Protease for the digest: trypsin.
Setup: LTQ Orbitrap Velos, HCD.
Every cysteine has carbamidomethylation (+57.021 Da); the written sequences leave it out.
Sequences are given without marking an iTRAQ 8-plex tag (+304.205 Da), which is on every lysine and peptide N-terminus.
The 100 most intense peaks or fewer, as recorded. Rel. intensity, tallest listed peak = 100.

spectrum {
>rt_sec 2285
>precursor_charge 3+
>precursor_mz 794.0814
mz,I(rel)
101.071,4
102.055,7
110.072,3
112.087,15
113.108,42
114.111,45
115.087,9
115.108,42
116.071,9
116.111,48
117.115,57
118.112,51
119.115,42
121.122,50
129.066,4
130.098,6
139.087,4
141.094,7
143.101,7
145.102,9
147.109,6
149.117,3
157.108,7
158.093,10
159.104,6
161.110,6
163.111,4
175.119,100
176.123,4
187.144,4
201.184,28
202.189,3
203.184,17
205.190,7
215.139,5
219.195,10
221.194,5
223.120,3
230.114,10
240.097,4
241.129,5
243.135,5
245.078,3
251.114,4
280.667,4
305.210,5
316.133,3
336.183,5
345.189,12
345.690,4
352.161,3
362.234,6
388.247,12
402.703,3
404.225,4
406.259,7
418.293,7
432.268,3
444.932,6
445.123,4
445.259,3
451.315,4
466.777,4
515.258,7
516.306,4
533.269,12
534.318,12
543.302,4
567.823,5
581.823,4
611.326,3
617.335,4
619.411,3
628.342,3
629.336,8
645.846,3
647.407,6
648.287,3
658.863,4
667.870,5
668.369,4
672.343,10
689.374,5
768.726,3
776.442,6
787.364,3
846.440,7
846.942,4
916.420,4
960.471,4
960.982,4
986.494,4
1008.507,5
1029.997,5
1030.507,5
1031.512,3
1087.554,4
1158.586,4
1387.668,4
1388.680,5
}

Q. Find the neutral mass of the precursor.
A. Taking the proton mass 1.00728 off the m/z and then multiplying by 3 gives 2379.222 Da.

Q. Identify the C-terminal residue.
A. Arginine, i.e. R.

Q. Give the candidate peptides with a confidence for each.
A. TQLERTEATLEDEQTRR (prob. 0.99)

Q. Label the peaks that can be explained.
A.
m/z 175.119: y1
m/z 432.268: y3
m/z 280.667: y4²⁺
m/z 689.374: y5
m/z 345.189: y5²⁺
m/z 402.703: y6²⁺
m/z 406.259: b1
m/z 534.318: b2
m/z 647.407: b3
m/z 776.442: b4
m/z 466.777: b5²⁺
m/z 581.823: b7²⁺
m/z 617.335: b8²⁺
m/z 667.870: b9²⁺
m/z 846.440: b12²⁺
m/z 157.108: y1-H2O
m/z 158.093: y1-NH3
m/z 543.302: y4-NH3
m/z 672.343: y5-NH3
m/z 336.183: y5-H2O²⁺
m/z 787.364: y6-NH3
m/z 916.420: y7-NH3
m/z 515.258: y8-NH3²⁺
m/z 516.306: b2-H2O
m/z 658.863: b9-H2O²⁺
m/z 619.411: a3
m/z 101.071: imm. Q
m/z 102.055: imm. E
m/z 112.087: imm. R-NH3
m/z 305.210: whole tag
m/z 113.108: reporter
m/z 114.111: reporter
m/z 115.108: reporter
m/z 116.111: reporter
m/z 117.115: reporter
m/z 118.112: reporter
m/z 119.115: reporter
m/z 121.122: reporter
m/z 176.123: y1 iso1
m/z 345.690: y5²⁺ iso1
m/z 668.369: b9²⁺ iso1
m/z 846.942: b12²⁺ iso1

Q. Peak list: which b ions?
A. b1, b2, b3, b4, b5, b7, b8, b9 and b12.